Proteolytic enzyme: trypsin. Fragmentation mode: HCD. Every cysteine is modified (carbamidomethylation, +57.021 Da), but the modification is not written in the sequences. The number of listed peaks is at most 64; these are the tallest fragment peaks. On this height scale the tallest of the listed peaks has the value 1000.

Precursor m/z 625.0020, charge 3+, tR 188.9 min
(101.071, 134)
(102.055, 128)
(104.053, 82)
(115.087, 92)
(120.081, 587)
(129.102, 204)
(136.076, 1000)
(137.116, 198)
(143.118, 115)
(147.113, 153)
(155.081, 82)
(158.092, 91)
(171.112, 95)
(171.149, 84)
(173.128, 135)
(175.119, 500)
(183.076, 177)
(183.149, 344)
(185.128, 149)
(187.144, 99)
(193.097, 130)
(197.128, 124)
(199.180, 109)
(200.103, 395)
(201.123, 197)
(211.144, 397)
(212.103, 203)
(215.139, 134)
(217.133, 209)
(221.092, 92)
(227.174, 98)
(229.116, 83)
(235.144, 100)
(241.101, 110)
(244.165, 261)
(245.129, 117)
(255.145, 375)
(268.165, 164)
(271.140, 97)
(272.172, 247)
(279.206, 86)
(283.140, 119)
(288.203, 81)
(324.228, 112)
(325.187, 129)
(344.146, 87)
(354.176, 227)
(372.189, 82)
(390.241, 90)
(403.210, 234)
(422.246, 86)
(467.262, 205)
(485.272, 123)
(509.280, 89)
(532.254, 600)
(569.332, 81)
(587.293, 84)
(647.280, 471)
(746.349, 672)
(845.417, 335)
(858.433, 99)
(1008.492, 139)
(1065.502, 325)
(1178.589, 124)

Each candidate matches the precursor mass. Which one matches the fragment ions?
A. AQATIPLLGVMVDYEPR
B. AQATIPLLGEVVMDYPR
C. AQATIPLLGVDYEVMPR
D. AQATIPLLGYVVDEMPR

AQATIPLLGYVVDEMPR, labeled D.

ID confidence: very strong
Explained peaks: immonium Q = 101.07, immonium E = 102.06, immonium M = 104.05, immonium Y = 136.08, internal LG-CO = 143.12, y1-NH3 = 158.09, internal LG = 171.11, y1 = 175.12, b2-NH3 = 183.08, internal IP-CO = 183.15, internal TI-CO = 187.14, internal GY-CO = 193.10, internal TI-H2O = 197.13, internal LL-CO = 199.18, b2 = 200.10, internal IP = 211.14, internal TI = 215.14, internal GY = 221.09, internal LL = 227.17, y2-NH3 = 255.15, b3 = 271.14, y2 = 272.17, internal IPL = 324.23, internal VDE = 344.15, b4-H2O = 354.18, b4 = 372.19, y3 = 403.21, b5-H2O = 467.26, b5 = 485.27, y4 = 532.25, y5 = 647.28, y6 = 746.35, y7 = 845.42, y9 = 1065.50, y10 = 1178.59